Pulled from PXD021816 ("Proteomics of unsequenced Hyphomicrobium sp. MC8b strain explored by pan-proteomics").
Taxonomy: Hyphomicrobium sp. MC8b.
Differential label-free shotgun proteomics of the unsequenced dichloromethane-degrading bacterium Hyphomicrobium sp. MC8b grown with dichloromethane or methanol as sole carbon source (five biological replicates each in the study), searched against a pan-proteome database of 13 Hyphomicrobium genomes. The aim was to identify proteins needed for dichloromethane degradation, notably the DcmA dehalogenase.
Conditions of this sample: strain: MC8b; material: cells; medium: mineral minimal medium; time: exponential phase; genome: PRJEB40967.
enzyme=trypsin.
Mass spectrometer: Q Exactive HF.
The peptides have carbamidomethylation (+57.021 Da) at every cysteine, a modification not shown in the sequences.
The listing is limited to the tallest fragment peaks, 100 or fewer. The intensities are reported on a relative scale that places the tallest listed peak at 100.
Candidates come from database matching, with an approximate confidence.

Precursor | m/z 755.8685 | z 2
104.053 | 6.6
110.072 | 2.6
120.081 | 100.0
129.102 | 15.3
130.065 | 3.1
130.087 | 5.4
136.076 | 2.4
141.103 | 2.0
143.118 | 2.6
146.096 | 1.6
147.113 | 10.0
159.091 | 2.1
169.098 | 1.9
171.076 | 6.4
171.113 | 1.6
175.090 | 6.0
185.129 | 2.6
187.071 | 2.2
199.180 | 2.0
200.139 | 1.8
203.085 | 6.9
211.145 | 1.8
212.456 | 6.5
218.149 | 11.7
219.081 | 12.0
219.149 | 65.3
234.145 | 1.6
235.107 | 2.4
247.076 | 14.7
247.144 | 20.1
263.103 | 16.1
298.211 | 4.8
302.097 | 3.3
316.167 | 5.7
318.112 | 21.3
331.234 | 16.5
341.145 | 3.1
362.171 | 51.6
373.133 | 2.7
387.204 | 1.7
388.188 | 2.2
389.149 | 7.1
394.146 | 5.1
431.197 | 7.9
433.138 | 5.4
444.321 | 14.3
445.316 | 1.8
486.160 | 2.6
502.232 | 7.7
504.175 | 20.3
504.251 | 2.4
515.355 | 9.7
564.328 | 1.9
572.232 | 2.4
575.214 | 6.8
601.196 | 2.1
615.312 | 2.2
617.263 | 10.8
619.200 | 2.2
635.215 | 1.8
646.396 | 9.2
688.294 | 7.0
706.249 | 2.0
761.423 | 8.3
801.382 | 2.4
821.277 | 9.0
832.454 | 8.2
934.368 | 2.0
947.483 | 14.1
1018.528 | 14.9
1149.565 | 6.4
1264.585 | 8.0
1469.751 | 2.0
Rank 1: VFDMADADMALLAK (very strong)
Mods: none
Formula: C66H107N15O21S2
Calculated monoisotopic mass: 1509.7207 Da
Precursor error: +1.1 ppm
Intensity explained: 80%
From protein: Sulfite reductase [NADPH] flavoprotein alpha-component (SAMN04488557_3865, A0A1I7NW55)
Precursor neutral mass: 1509.722 Da
Order taken from the database: V1-F2
Fragment matches:
imm. F 120.081
a(2) 219.149
b(3) 362.171
int DMA 318.112
b(2) 247.144
y(3) 331.234
int FD 263.103
y(1)-H2O 129.102
y(10) 1018.528
int DM 247.076
y(4) 444.321
y(9) 947.483
int DM-CO 219.081
y(2) 218.149
y(1) 147.113
y(5) 515.355
y(6) 646.396
y(7) 761.423
y(8) 832.454
y(12) 1264.585
int DMAL 431.197
int MADA 389.149
int MA 203.085
imm. M 104.053
y(11) 1149.565
int MA-CO 175.090
int MAL 316.167
y(1)-NH3 130.087
int DMAD 433.138
int FDM 394.146
int ALL 298.211
int DAD 302.097
int ADAD 373.133
int AL 185.129
int FD-CO 235.107
int AD 187.071
y(2)-H2O 200.139